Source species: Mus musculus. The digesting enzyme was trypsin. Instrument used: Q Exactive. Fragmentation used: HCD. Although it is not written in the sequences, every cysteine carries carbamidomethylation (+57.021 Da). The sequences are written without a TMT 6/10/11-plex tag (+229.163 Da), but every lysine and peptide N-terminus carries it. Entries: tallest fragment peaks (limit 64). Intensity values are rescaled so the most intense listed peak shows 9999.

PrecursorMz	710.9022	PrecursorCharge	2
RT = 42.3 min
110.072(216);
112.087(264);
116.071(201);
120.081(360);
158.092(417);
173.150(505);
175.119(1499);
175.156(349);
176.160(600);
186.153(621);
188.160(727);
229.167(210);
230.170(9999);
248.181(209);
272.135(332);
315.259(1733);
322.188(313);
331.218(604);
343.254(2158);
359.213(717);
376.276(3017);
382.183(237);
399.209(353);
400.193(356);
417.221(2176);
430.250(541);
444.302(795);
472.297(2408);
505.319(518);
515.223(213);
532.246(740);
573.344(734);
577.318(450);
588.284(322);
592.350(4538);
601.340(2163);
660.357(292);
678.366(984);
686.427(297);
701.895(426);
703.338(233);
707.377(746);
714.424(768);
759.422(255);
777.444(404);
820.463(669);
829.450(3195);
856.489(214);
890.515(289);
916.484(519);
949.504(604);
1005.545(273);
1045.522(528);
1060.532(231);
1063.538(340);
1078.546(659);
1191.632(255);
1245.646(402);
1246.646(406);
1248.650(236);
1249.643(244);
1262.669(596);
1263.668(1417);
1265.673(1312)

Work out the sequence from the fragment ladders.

Precursor (2+) at m/z 710.9022: neutral mass 1419.790 Da.

With water plus a proton (19.018) as the starting point, the y ladder from the C-terminus reads:
y1 376.276: +357.258 = K(+229.16)
y2 505.319: +129.043 = E
y3 592.350: +87.031 = S
y4 707.377: +115.027 = a gap consistent with D
y5 820.463: +113.086 = L/I
y6 949.504: +129.041 = E
y7 1078.546: +129.042 = E
Between the last y ion and the whole peptide (MH+): 342.25 = L/I with the terminal +229.16

b series | from N-terminus | start H+ (1.007):
b1 343.254: +342.247 = L/I with the terminal +229.16
b2 472.297: +129.043 = E
b3 601.340: +129.043 = E
b4 714.424: +113.084 = L/I
b5 829.450: +115.026 = a gap consistent with D
b6 916.484: +87.034 = S
b7 1045.522: +129.038 = E
Remainder from the last b ion to MH+ minus water: 357.26 = K(+229.16)

So far the sequence reads LEEL(115.026 Da)SEK, with masses in place of the unread parts. I and L are not distinguished.

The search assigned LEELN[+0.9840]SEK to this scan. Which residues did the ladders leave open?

- N[+0.9840]: calculated 115.027, observed 115.026
Total: 1419.786 Da calculated, 1419.790 Da from the precursor.

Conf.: confident, 99%
Peak annotations: 376.276 (y1), 505.319 (y2), 592.350 (y3), 707.377 (y4), 820.463 (y5), 949.504 (y6), 1078.546 (y7), 343.254 (b1), 472.297 (b2), 601.340 (b3), 714.424 (b4), 829.450 (b5), 916.484 (b6), 1045.522 (b7), 1060.532 (y7-H2O), 315.259 (a1), 444.302 (a2), 573.344 (a3), 686.427 (a4), 701.895 (precursor-H2O++), 230.170 (intact tag)